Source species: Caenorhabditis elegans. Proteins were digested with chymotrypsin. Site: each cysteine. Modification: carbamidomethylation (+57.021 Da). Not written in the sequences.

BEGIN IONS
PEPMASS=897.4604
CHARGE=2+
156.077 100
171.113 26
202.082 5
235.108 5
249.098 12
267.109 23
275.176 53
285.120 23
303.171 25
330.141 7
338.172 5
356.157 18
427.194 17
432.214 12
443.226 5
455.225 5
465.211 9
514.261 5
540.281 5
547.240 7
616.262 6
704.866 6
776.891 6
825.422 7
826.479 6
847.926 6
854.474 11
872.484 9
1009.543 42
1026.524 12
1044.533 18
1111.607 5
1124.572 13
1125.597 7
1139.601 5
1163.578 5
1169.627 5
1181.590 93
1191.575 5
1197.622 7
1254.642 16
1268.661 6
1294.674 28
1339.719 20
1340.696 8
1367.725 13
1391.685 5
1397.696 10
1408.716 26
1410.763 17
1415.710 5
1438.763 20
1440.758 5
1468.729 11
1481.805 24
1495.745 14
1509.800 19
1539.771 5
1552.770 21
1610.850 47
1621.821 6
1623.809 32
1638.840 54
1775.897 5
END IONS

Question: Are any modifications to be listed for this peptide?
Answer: None to report.

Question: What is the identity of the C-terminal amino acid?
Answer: That is histidine (H).

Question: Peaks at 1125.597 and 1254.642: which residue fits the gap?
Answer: It works out to 129.045, which fits glutamate (E) (residue mass 129.043).

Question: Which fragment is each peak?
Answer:
156.077,y1
171.113,b2
202.082,int. SN
267.109,y2-H2O
285.120,y2
330.141,int. AGSN
356.157,y3
427.194,y4
540.281,y5
704.866,y13++
776.891,y15++
825.422,y7
847.926,y17++
1009.543,y9
1124.572,y10
1125.597,b12
1163.578,y11-H2O
1181.590,y11
1254.642,b13
1294.674,y12
1367.725,b14
1391.685,y13-NH3
1408.716,y13
1410.763,a15
1438.763,b15
1481.805,a16
1495.745,y14
1509.800,b16
1552.770,y15
1610.850,a17
1621.821,b17-NH3
1623.809,y16
1638.840,b17

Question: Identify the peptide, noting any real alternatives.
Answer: VAAGSNIGDALREIAAEH
ID confidence: 99%
Also possible: none in contention

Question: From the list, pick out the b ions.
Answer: b2, b12, b13, b14, b15, b16 and b17.

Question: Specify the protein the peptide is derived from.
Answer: Dolichyl-diphosphooligosaccharide--protein glycosyltransferase 48 kDa subunit (ostb-1, P45971), residues 104 to 121.